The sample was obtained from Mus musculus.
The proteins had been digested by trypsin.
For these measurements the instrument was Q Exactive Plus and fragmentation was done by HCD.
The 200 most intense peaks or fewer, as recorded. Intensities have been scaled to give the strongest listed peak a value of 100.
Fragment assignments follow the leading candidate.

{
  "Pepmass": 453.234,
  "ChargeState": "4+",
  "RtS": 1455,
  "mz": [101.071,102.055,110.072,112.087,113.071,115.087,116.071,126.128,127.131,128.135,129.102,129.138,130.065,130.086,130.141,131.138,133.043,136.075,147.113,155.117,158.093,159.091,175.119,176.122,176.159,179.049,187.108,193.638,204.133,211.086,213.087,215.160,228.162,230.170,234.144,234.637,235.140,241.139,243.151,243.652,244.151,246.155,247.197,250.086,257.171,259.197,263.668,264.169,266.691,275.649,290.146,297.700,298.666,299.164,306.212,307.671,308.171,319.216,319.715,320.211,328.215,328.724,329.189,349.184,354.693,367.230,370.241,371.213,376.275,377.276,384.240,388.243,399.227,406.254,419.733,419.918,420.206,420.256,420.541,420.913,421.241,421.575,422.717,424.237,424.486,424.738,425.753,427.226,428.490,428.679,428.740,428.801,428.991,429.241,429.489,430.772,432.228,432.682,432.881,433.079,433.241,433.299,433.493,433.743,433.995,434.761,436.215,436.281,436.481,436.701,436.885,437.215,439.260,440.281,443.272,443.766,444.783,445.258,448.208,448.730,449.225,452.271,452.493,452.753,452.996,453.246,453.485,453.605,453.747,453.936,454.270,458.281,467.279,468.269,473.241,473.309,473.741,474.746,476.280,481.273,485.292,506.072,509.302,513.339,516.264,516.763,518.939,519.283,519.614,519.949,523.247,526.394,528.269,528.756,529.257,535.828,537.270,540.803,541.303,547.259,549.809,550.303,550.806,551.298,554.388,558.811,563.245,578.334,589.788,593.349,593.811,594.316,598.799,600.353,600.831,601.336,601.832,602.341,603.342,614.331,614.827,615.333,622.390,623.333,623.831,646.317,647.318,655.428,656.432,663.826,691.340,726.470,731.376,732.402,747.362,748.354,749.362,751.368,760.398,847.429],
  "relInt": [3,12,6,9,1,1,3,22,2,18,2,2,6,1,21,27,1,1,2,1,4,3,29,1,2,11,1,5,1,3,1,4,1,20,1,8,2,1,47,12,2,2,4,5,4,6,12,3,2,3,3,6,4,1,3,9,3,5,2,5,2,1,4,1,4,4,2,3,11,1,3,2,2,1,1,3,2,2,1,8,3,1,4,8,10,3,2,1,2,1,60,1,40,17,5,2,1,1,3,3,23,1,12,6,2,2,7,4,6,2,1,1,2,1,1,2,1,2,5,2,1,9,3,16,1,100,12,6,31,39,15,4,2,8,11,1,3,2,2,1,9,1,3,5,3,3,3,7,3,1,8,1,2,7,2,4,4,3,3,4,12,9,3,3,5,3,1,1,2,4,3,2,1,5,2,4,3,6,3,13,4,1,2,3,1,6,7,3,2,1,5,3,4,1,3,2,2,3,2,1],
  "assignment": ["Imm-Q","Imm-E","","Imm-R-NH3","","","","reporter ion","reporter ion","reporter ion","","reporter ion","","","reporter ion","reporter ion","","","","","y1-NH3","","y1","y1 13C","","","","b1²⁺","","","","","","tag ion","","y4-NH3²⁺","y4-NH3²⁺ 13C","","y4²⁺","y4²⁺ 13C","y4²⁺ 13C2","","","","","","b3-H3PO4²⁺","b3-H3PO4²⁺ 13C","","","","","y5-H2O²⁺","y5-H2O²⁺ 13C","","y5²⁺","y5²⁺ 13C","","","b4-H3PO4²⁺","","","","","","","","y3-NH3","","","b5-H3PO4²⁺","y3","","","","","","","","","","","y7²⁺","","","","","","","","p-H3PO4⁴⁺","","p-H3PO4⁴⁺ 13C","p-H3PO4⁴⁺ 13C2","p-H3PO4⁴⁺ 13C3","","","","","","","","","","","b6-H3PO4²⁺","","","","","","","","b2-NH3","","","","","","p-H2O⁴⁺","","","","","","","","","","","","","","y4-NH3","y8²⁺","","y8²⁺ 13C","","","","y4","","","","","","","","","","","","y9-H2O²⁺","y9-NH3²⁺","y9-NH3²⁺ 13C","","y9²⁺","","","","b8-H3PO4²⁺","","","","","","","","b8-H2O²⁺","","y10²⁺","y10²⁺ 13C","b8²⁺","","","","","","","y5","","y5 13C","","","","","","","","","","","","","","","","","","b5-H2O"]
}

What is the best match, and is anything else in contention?
[+229.1629]-RAS[+79.9663]LQTTEEPGRR
Confidence: 0.99
Alternatives: none close